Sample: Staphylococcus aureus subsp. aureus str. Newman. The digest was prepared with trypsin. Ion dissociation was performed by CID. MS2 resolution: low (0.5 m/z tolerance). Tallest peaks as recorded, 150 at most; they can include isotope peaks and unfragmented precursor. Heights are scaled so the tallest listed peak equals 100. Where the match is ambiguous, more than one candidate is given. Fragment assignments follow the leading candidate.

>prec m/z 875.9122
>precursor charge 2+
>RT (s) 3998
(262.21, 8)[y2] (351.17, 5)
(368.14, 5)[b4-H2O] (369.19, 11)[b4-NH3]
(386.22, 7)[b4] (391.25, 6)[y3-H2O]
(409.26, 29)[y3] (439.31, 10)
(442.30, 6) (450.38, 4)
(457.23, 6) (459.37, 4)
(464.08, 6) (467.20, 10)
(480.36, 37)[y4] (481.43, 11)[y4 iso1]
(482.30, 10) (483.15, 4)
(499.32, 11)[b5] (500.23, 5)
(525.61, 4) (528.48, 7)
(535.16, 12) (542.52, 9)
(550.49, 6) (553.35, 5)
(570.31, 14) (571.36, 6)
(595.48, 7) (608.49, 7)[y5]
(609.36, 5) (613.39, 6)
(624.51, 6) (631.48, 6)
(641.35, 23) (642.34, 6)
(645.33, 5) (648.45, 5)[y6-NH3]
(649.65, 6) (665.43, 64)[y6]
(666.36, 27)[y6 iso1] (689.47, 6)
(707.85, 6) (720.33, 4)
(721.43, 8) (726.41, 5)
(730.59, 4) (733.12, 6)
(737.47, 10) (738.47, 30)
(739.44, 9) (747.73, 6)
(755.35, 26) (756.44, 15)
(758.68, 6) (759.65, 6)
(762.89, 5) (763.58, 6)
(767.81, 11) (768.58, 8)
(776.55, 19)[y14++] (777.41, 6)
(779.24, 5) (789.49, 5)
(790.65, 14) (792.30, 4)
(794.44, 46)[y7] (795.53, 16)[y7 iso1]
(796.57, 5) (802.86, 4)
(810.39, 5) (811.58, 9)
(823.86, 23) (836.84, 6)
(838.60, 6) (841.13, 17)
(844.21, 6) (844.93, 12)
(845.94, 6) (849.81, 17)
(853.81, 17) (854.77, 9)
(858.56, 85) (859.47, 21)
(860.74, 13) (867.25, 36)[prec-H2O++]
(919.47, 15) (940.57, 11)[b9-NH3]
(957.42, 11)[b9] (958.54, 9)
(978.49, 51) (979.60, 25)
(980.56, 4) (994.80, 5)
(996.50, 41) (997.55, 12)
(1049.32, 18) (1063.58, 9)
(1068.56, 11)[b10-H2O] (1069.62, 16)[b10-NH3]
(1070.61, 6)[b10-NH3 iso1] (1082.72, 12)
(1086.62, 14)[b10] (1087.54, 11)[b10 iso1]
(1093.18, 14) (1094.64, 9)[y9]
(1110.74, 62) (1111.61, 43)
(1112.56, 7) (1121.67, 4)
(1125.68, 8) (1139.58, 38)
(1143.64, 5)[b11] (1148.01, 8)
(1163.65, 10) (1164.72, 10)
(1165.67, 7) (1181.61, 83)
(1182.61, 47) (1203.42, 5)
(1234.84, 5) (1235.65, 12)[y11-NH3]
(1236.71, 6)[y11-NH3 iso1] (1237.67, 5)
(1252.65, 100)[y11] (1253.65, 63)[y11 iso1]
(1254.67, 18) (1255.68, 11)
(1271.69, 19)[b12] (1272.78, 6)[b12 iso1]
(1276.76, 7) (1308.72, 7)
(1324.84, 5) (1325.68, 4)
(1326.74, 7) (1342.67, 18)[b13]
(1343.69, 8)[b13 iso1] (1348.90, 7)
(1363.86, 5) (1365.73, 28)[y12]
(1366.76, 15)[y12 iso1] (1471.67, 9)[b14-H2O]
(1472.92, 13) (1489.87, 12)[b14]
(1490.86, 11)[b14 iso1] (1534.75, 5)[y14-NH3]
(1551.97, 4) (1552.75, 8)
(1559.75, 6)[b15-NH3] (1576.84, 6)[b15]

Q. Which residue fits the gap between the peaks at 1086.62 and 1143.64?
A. The residue matching the gap of 57.02 is glycine (G), residue mass 57.02.

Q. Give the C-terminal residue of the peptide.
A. Arginine, symbol R.

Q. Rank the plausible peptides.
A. AQGEISANWEGQAFSR
Estimated probability: 0.85
Competing matches: AQGEIASNWEGQAFSR [0.15]